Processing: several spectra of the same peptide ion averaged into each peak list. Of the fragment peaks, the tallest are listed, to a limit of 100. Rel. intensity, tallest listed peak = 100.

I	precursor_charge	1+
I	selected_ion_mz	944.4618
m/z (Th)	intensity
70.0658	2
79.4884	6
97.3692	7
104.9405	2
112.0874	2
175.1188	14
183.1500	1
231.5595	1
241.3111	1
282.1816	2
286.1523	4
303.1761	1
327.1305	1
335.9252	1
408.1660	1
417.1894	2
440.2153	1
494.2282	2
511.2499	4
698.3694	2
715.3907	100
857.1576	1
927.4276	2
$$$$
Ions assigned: {"175.1188": "y1 +R", "303.1761": "y2 +Q", "715.3907": "y6", "327.1305": "b3 +NDP", "440.2153": "b4 +L", "511.2499": "b5 +A", "698.3694": "y6-NH3", "494.2282": "b5-NH3", "927.4276": "precursor-NH3", "282.1816": "internal PLA", "70.0658": "imm. P", "112.0874": "imm. R-NH3"}
Candidate: NDPLAMQR (confidence 0.99)
Theoretical neutral mass: 943.4546 Da; Source protein: Chaperone protein DnaK (dnaK, P0A6Y8)

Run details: Species: Escherichia coli. Fragmentation: HCD.